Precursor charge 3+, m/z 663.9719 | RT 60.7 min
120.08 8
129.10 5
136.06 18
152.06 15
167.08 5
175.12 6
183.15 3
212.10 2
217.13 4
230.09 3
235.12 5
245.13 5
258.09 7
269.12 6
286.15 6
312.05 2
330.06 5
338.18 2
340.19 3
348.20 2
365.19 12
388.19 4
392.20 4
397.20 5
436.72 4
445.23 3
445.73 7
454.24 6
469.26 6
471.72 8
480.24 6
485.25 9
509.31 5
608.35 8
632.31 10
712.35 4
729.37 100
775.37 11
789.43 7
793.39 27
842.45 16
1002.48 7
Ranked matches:
1) ERPGLGS(+79.97)NPC(+57.02)IPFFYR 99%
Mods: phosphorylation on S7 and carbamidomethylation on C10 | Formula: C87H129N24O26PS | Explained intensity: 66% | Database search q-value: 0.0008 | Neutral mass: 1988.894 Da
Fragment matches: 120.08 is imm. F | 175.12 is y1 | 212.10 is b4-17^2+ | 217.13 is internal PF-28 | 230.09 is internal PC(+57.02)-28 | 245.13 is internal PF | 258.09 is internal PC(+57.02) | 269.12 is b2-17 | 286.15 is b2 | 338.18 is y2 | 365.19 is y5^2+ | 392.20 is internal PFF | 397.20 is b8-98^2+ | 445.73 is b9-98^2+ | 485.25 is y3 | 632.31 is y4 | 712.35 is y5-17 | 729.37 is y5 | 793.39 is b8-98 | 842.45 is y6 | 1002.48 is y7

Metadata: The material is from Homo sapiens. Sample details: material: cancer cell line. Proteins were digested with trypsin. The spectra were recorded on Q Exactive Plus.